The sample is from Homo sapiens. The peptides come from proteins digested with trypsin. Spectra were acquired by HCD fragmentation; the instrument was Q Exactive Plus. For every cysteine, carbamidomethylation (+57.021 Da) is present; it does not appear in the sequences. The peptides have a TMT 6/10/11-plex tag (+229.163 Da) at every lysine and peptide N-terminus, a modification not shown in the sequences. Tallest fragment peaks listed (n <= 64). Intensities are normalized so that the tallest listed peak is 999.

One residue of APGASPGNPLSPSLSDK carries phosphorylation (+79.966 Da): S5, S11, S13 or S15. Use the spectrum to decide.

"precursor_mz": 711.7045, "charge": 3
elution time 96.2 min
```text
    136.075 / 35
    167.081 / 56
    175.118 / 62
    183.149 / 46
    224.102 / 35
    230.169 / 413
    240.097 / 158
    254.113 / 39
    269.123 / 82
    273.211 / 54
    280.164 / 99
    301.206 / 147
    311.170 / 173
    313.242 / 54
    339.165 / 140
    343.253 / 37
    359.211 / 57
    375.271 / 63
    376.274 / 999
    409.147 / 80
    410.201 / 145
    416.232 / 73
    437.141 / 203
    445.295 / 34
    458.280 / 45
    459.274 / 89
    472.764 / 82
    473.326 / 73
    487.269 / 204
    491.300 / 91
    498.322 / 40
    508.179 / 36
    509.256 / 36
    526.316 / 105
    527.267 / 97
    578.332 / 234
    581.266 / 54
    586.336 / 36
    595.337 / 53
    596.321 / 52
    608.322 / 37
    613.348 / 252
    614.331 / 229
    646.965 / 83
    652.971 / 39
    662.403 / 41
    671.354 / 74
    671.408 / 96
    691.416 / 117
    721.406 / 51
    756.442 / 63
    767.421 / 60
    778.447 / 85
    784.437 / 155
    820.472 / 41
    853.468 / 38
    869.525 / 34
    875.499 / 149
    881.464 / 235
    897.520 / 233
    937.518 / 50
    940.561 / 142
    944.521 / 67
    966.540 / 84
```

The position is S11, as in APGASPGNPLS(+79.97)PSLSDK. Putting the modification on S11 matches y5 at 778.447 and y6 at 875.499; putting it on S13 does not. Modification at S11 explains y3 at 578.332, y4 at 691.416 and y6 at 875.499; modification at S15 does not. The site that agrees with b5 at 613.348, b7 at 767.421 and b8 at 881.464 is S11 and not S5.

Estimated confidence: secure, 99%
Interpreted peaks: cleaved tag at 230.17 | int. PGN at 269.12 | a1 at 273.21 | b1 at 301.21 | y1 at 376.27 | int. PGASP at 410.20 | y7-98(2+) at 472.76 | y2 at 491.30 | a4 at 498.32 | b4 at 526.32 | y3 at 578.33 | b5-18 at 595.34 | b5 at 613.35 | y4 at 691.42 | b7 at 767.42 | y5 at 778.45 | a8 at 853.47 | y6 at 875.50 | b8 at 881.46 | y7-98 at 944.52